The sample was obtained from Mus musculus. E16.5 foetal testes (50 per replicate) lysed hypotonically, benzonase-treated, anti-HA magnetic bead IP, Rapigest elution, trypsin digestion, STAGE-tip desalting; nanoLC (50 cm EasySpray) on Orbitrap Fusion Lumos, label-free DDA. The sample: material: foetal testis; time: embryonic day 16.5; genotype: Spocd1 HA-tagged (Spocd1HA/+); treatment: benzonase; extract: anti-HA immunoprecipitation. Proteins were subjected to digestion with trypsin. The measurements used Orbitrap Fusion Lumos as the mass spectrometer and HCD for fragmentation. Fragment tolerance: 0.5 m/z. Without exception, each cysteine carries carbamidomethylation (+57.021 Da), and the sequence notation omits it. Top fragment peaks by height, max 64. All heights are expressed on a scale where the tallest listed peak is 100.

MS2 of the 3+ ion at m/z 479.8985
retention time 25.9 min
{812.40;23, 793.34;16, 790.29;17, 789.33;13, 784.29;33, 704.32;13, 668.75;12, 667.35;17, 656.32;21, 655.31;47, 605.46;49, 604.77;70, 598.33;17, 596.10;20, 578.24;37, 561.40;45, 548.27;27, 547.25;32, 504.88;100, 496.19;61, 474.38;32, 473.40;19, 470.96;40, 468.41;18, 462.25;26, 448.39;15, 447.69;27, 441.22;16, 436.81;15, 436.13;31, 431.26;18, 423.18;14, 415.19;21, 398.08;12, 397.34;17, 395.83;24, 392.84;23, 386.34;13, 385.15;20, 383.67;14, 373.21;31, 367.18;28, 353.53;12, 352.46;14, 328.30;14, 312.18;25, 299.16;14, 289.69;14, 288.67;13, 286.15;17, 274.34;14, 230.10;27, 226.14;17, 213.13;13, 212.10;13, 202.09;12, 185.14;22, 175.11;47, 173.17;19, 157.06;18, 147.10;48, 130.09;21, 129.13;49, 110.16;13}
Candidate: DNSINTSKHEHR
Match confidence: 99%
Calculated monoisotopic mass: 1436.6757 Da
Share of listed intensity explained: 32%
Bonds covered: 9 of 11
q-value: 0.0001
Measured neutral mass: 1436.674 Da
Order not fixed by the main ion series: D1-N2, S7-K8
Peak assignments: y_1+ 175.11, y_2+ 312.18, y_3+ 441.22, y_4+ 578.24, y_6+ 793.34, y_6++ 397.34, y_7++ 447.69, y_8++ 504.88, y_9++ 561.40, y_10++ 604.77, b_2+ 230.10, y_3-H2O+ 423.18, b_2-H2O+ 212.10, a_2+ 202.09, y_1-H2O+ or y_2++ 157.06, b_3-H2O+ or y_7+++ 299.16, H immonium 110.16